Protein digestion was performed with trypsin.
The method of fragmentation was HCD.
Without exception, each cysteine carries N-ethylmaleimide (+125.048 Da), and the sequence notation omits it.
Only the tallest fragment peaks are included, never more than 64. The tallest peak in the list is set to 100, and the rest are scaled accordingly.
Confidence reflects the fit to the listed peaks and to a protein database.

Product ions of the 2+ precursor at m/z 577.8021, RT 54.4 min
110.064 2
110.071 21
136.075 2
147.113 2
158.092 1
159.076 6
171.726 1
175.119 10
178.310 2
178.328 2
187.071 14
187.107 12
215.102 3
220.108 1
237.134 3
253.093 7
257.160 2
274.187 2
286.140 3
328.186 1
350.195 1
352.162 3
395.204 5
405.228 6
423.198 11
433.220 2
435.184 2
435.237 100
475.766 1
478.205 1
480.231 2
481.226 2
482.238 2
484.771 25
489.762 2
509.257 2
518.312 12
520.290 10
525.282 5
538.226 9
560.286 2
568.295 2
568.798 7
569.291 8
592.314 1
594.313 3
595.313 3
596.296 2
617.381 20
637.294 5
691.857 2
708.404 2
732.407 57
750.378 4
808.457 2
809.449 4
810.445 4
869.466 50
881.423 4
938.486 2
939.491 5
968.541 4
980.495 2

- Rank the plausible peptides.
  DAVHDVLMVR
Chance of being right: 99%
Also possible: -

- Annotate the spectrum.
  435.24,y(7)++
732.41,y(6)
869.47,y(7)
484.77,y(8)++
110.07,imm H
617.38,y(5)
187.07,b(2)
518.31,y(4)
187.11,int DV-CO
423.20,b(4)
520.29,y(9)++
175.12,y(1)
538.23,b(5)
569.29,p-NH3++
253.09,int HD
568.80,p-H2O++
159.08,a(2)
405.23,y(3)
637.29,b(6)
395.20,a(4)
881.42,b(8)
968.54,y(8)
750.38,b(7)
237.13,int VH
286.14,b(3)
352.16,int VHD
215.10,int DV
274.19,y(2)
980.50,b(9)
257.16,y(2)-NH3
158.09,y(1)-NH3
328.19,int DVL
475.77,y(8)-H2O++

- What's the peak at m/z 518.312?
  At m/z 518.312: y(4), corresponding to the last 4 residues (LMVR), charge 1+.

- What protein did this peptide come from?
  Alpha/beta hydrolase fold-3 domain containing protein (Rt10032_c03g1383, A0A511KBQ6, Rhodotorula toruloides), residues 393 to 402; the same sequence is also encoded elsewhere (other genes: 3).

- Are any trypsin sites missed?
  None were missed.